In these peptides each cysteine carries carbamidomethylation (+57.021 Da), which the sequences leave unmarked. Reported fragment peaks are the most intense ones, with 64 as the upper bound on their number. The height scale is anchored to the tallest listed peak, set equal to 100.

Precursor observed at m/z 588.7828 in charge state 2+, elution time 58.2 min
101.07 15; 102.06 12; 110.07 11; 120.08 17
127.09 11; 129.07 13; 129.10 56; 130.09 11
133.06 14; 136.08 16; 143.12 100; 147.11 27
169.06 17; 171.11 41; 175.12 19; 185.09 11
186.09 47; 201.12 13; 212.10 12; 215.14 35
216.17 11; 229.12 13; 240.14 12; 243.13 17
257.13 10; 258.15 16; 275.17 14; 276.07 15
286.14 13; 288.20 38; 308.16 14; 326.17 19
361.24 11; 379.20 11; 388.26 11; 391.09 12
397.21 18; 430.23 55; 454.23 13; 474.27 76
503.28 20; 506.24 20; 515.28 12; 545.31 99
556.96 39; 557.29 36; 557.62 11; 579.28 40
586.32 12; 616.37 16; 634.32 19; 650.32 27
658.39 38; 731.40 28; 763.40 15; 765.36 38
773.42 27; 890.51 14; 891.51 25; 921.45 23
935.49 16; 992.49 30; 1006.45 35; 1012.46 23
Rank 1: GLDCDIDIQK
Conf.: almost certain
Modified residues: only the fixed ones
Intensity explained: 27%
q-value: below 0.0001
Observed mass: 1175.551 Da
Peak labels: [(101.07, "imm Q"), (129.10, "y1-H2O"), (130.09, "y1-NH3"), (143.12, "a2"), (147.11, "y1"), (171.11, "b2"), (258.15, "a3"), (275.17, "y2"), (286.14, "b3"), (388.26, "y3"), (391.09, "int. DCD"), (503.28, "y4"), (616.37, "y5"), (731.40, "y6"), (1006.45, "y8")]
Probable co-eluting peptide: EITALAPSTM(ox)K (2+, m/z 589.31): b2 243.13, y5 579.28, y6 650.32, y7 763.40, y9 935.49

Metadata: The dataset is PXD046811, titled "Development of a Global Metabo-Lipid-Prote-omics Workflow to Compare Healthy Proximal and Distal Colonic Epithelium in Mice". Biological source: Mus musculus. Peptides were produced with trypsin as the protease. Instrument used: Q Exactive HF-X. Fragmentation used: HCD.